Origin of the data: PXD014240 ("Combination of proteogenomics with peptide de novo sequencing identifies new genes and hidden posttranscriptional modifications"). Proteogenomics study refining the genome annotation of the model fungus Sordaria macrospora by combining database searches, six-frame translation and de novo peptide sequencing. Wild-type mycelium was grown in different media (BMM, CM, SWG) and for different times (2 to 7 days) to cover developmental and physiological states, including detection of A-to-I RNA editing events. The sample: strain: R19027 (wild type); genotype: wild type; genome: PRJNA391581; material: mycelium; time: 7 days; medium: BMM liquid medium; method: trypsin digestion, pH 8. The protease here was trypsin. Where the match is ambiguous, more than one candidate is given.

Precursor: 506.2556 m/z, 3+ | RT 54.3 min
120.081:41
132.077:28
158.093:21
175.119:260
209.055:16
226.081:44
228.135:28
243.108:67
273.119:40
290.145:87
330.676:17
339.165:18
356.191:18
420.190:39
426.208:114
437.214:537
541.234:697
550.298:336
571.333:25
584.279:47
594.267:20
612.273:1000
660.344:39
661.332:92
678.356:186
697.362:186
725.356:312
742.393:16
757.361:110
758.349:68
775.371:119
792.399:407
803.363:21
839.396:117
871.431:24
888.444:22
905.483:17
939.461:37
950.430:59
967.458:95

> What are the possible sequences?
RGPDDALNQLFDR
Estimated probability: 99%
Other possibilities: nothing close

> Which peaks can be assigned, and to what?
612.273 -> b6, 541.234 -> b5, 437.214 -> y3, 792.399 -> y6, 550.298 -> y4, 725.356 -> b7, 175.119 -> y1, 697.362 -> a7, 678.356 -> y5, 775.371 -> y6-NH3, 839.396 -> b8, 426.208 -> b4, 967.458 -> b9, 661.332 -> y5-NH3, 290.145 -> y2, 243.108 -> NQ internal, 950.430 -> b9-NH3, 584.279 -> a6, 120.081 -> imm(F), 273.119 -> y2-NH3, 420.190 -> y3-NH3, 660.344 -> y5-H2O, 939.461 -> a9, 228.135 -> LN internal, 158.093 -> y1-NH3, 594.267 -> b6-H2O, 356.191 -> LNQ internal, 905.483 -> y7, 330.676 -> y5-H2O(2+)

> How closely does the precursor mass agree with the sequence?
From the calculated m/z, 506.2549, an error of +1.3 ppm follows.

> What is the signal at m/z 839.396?
m/z 839.396 corresponds to b8, i.e. the first 8 residues (RGPDDALN), charge 1+.

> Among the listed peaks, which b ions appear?
b4, b5, b6, b7, b8 and b9.